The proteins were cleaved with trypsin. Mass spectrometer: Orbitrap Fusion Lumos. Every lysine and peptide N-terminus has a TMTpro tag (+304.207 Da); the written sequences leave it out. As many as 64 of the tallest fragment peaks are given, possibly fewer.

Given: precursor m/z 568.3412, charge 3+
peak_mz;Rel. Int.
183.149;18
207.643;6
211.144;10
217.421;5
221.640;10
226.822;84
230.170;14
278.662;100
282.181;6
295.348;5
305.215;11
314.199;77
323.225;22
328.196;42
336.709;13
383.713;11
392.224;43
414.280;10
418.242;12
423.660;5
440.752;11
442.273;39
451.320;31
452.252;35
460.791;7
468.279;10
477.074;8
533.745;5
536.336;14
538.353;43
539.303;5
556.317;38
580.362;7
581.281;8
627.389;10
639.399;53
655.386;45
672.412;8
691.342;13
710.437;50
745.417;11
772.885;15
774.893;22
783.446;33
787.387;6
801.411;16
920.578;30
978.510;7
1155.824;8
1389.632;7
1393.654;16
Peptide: HNVQPLATSK
Probability correct: 99%
Elemental formula: C63[13C]14H129N17[15N]4O21 | Monoisotopic mass: 1702.0023 Da | Precursor mass error: -0.3 ppm | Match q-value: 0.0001 | Order not shown by the fragments: none
Interpreted peaks:
183.15: internal-PL-CO
211.14: internal-PL
221.64: b1²⁺
278.66: b2²⁺
282.18: internal-PLA
305.22: cleaved tag
328.20: b3²⁺
383.71: b4-NH3²⁺
392.22: b4²⁺
414.28: a1
440.75: b5²⁺
442.27: b1
451.32: y1
460.79: y6²⁺
538.35: y2
556.32: b2
627.39: a3
639.40: y3
655.39: b3
710.44: y4
783.45: b4
920.58: y6